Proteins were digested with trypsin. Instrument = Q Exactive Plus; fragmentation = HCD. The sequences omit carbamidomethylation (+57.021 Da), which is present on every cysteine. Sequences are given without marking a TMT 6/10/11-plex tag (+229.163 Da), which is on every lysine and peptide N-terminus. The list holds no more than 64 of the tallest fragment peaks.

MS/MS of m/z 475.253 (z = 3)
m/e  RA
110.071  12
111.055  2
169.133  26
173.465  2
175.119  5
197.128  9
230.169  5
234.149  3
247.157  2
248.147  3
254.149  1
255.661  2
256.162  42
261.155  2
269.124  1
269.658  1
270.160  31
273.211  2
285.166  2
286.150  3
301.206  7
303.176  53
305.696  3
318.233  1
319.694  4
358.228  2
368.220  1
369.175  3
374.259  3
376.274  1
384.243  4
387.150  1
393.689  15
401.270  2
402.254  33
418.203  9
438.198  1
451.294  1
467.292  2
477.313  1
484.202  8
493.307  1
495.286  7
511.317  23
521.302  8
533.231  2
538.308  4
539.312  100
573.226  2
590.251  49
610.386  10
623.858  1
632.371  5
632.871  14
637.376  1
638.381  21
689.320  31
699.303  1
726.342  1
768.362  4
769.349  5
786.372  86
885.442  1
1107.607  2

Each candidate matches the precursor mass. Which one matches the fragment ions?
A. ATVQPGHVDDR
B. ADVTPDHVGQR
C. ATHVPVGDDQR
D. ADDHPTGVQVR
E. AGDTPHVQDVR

Pick C, ATHVPVGDDQR. The b and y ions that match come to 3 for A, 3 for B, 16 for C, 3 for D and 3 for E.

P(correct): 99%
Ion assignments: 539.312 b3, 786.372 y7, 303.176 y2, 590.251 y5, 402.254 b2, 270.160 b3 2+, 689.320 y6, 169.133 int(VP-CO), 511.317 a3, 638.381 b4, 393.689 y7 2+, 110.071 immonium H, 610.386 a4, 418.203 y3, 197.128 int(VP), 484.202 int(PVGDD), 521.302 b3-H2O, 301.206 b1, 175.119 y1, 230.169 intact tag, 769.349 y7-NH3, 384.243 b2-H2O, 319.694 b4 2+, 768.362 y7-H2O, 286.150 y2-NH3, 369.175 int(PVGD), 374.259 a2, 533.231 y4, 573.226 y5-NH3, 261.155 b3-H2O 2+, 285.166 y2-H2O, 273.211 a1, 885.442 y8, 254.149 int(PVG), 387.150 int(VGDD), 368.220 b5 2+